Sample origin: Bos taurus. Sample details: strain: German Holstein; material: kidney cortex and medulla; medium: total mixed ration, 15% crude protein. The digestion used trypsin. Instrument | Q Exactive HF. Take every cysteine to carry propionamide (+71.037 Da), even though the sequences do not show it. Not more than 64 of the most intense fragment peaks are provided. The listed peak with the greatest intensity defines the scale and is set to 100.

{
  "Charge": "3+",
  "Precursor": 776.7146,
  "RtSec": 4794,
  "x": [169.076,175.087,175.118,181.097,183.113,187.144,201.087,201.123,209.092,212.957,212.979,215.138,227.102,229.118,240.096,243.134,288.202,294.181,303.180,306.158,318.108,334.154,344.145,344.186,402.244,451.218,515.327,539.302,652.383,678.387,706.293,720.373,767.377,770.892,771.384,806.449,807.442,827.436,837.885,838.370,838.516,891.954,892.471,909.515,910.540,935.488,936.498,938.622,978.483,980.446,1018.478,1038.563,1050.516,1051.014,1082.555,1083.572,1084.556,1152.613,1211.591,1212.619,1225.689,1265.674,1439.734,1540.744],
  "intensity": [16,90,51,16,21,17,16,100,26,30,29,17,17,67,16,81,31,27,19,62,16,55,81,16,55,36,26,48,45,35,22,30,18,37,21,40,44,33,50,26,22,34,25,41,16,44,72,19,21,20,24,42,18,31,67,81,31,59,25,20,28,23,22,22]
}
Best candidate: VEDMAELTCLNEASVLHNLR
Confidence in the match: 0.99
Modified residues: only the fixed ones; Monoisotopic mass: 2327.1250 Da; Share of listed intensity explained: 38%; Cleavages seen: 15 of 19; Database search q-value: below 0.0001; Protein match: Myosin-11 (MYH11, A0A3Q1LWN6); Organism: Bos taurus; Residues whose order the peaks leave open: V1-E2, M4-A5, A13-V15
Identified fragments: 175.118 = y1; 201.123 = a2; 229.118 = b2; 288.202 = y2; 318.108 = int. DMA; 344.145 = b3; 402.244 = y3; 539.302 = y4; 652.383 = y5; 720.373 = y12 2+; 770.892 = y13 2+; 827.436 = y14 2+; 891.954 = y15 2+; 909.515 = y8; 1038.563 = y9; 1050.516 = y18 2+; 1051.014 = y18 2+ 13C; 1152.613 = y10; 1265.674 = y11; 1439.734 = y12